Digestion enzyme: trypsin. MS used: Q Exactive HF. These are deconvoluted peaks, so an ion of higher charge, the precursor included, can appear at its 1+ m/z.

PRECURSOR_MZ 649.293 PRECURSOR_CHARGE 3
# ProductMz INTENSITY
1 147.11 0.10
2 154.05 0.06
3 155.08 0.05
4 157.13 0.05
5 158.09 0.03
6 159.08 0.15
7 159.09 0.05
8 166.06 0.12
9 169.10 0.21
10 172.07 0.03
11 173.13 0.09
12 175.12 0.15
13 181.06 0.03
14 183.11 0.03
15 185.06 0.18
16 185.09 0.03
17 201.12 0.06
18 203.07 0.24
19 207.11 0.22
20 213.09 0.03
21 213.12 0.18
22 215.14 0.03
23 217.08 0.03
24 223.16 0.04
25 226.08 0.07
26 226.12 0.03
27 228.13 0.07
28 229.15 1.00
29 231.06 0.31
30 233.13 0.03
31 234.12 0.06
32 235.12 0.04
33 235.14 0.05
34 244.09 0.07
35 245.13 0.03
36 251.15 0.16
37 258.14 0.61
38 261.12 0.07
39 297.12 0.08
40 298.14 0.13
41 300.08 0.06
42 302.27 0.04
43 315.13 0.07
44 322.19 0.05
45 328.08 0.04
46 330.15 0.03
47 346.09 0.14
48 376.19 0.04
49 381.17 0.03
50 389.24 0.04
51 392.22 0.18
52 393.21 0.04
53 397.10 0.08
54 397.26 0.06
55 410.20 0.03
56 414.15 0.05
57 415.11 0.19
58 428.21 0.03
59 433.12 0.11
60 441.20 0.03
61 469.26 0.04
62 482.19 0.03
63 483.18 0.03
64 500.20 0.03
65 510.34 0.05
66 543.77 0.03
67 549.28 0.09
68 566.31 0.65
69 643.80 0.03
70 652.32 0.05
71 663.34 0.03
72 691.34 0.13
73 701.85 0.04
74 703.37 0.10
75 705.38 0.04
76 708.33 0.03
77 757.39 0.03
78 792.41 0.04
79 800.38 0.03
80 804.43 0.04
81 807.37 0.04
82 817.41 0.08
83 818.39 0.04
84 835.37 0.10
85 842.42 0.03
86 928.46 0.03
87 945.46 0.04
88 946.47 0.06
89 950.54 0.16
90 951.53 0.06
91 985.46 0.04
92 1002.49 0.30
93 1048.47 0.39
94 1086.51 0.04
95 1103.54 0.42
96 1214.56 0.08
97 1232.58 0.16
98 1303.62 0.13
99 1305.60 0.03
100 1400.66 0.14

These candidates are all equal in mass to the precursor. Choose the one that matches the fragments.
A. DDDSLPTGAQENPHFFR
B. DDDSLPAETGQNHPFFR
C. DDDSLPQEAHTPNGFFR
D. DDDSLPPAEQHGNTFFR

Which one? B, DDDSLPAETGQNHPFFR.

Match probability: 99%
Annotated peaks:
| m/z | ion |
|---|---|
| 566.31 | y4 |
| 1103.54 | y9 |
| 231.06 | b2 |
| 1002.49 | y8 |
| 203.07 | a2 |
| 415.11 | b4-H2O |
| 1232.58 | y10 |
| 175.12 | y1 |
| 1400.66 | y12 |
| 346.09 | b3 |
| 298.14 | internal-PAE |
| 1303.62 | y11 |
| 433.12 | b4 |
| 703.37 | y5 |
| 549.28 | y4-NH3 |
| 817.41 | y6 |
| 1214.56 | y10-H2O |
| 322.19 | y2 |
| 652.32 | y11++ |
| 328.08 | b3-H2O |
| 945.46 | y7 |
| 1086.51 | y9-NH3 |
| 985.46 | y8-NH3 |
| 469.26 | y3 |
| 158.09 | y1-NH3 |
| 643.80 | y11-NH3++ |
| 800.38 | y6-NH3 |
| 757.39 | y13++ |